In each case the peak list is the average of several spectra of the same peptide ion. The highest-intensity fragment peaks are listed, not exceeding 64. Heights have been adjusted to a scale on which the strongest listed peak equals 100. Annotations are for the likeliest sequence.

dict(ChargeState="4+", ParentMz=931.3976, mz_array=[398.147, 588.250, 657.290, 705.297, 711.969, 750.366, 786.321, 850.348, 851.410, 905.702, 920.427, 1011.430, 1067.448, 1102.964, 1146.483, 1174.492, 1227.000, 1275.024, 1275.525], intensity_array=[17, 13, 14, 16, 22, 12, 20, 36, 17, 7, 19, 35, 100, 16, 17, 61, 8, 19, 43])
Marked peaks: 657.290 y6, 711.969 y20^3, 750.366 b7, 786.321 y7, 850.348 y24^3, 851.410 b8, 1011.430 b9, 1067.448 y20^2, 1102.964 y21^2, 1146.483 y22^2, 1174.492 b10, 1275.024 y24^2, 1275.525 y24^2+i
Candidates, best first: {"PLPPSEETC[Carbamidomethyl]YPC[Carbamidomethyl]SAPSTSYDAPHYAASEPSPYGH": "90%"}
Chemical formula: C163H228N40O57S2
Explained intensity: 84%
Order not shown by the fragments: P1-E7, P11-C12, P15-S27, P29-H34

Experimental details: The sample analysed here came from Zea mays. Method used for fragmentation: CID.